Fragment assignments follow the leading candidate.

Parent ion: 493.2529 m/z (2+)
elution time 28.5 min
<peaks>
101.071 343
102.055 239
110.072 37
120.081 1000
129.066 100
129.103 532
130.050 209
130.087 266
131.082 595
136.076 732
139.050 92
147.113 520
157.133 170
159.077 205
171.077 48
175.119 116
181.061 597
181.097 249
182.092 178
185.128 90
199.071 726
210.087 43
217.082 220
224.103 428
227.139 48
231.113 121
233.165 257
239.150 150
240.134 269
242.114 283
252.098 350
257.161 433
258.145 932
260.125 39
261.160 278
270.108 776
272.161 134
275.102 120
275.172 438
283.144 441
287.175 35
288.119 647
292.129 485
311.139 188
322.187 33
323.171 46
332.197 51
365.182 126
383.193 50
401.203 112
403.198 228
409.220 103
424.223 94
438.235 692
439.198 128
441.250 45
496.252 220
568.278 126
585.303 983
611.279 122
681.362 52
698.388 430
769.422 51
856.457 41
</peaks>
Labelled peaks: y1 +K (147.113); y2 +Q (275.172); y3 +Y (438.235); y4 +F (585.303); y5 +L (698.388); y6 +A (769.422); y7 +S (856.457); b1 +[Acetyl]-S (130.050); b2 +S (217.082); b3 +A (288.119); b4 +L (401.203); y1-H2O (129.103); y1-NH3 (130.087); y2-H2O (257.161); y2-NH3 (258.145); y4-NH3 (568.278); y5-NH3 (681.362); b2-H2O (199.071); b3-H2O (270.108); b4-H2O (383.193); a1 (102.055); a3 (260.125); int SA-CO (131.082); int AL-CO (157.133); int SA (159.077); int AL (185.128); int LF-CO (233.165); int LF (261.160); int SAL (272.161); int FY-CO (283.144); int YQ (292.129); int FY (311.139); int ALF (332.197); int LFY (424.223); int FYQ (439.198); Imm-Q (101.071); Imm-F (120.081); Imm-Y (136.076)
Putative IDs: {"[Acetyl]-SSALFYQK": "99%"}
Modifications: acetylation on the N-terminus
Calculated monoisotopic mass: 984.4916 Da
Share of listed intensity explained: 77%
From protein: Klotho (KL, Q9UEF7)
Position in protein: 492-499
Species: Homo sapiens
Neutral mass: 984.491 Da
Stretches of unproven order: none

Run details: The sample was obtained from Homo sapiens. Recorded for this sample: method: PRM, Q Exactive, gel band 75-150 kDa; material: recombinant human full-length alpha-Klotho protein (control). Digestion of the proteins employed trypsin. Fragmentation = HCD.